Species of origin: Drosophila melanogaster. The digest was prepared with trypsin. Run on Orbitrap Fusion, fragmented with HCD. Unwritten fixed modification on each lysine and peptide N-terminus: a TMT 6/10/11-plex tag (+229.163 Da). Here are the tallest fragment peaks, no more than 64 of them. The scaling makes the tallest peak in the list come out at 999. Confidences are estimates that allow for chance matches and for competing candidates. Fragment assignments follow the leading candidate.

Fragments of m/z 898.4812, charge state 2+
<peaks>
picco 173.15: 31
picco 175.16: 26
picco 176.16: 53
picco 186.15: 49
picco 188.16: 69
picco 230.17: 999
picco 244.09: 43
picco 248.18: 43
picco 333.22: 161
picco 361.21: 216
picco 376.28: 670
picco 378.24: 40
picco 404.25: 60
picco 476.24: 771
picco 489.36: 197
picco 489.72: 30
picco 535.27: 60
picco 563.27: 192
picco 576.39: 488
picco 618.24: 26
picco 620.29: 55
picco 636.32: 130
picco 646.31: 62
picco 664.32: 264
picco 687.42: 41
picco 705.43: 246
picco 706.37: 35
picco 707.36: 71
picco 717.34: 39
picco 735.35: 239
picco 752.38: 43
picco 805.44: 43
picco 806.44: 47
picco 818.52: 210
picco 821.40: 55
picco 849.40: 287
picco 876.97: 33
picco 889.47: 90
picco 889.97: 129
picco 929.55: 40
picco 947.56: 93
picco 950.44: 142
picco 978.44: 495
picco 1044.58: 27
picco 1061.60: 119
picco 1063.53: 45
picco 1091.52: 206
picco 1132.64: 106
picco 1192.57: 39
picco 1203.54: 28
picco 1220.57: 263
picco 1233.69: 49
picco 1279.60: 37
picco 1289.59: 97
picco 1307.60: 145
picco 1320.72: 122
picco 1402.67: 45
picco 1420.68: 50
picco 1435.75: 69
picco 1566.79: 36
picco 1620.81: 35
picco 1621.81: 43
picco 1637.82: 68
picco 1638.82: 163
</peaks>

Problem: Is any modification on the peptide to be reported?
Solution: No, none.

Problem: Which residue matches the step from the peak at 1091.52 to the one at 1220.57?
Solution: The gap amounts to 129.05; the matching residue is glutamate (E) at residue mass 129.04.

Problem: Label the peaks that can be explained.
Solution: 230.17 cleaved tag | 244.09 int. NE | 333.22 a1 | 361.21 b1 | 376.28 y1 | 476.24 b2 | 489.36 y2 | 535.27 a3 | 563.27 b3 | 576.39 y3 | 636.32 a4 | 646.31 b4-H2O | 664.32 b4 | 687.42 y4-H2O | 705.43 y4 | 707.36 a5 | 717.34 b5-H2O | 735.35 b5 | 818.52 y5 | 821.40 a6 | 849.40 b6 | 889.47 prec-H2O++ | 889.97 prec-NH3++ | 929.55 y6-H2O | 947.56 y6 | 950.44 a7 | 978.44 b7 | 1044.58 y7-NH3 | 1061.60 y7 | 1063.53 a8 | 1091.52 b8 | 1132.64 y8 | 1192.57 a9 | 1203.54 b9-NH3 | 1220.57 b9 | 1233.69 y9 | 1279.60 a10 | 1289.59 b10-H2O | 1307.60 b10 | 1320.72 y10 | 1402.67 b11-H2O | 1420.68 b11 | 1435.75 y11

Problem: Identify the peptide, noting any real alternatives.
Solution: MDSTANELESIK 0.99

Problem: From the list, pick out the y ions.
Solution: y1, y2, y3, y4, y5, y6, y7, y8, y9, y10 and y11.

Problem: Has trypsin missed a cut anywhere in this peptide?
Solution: None present.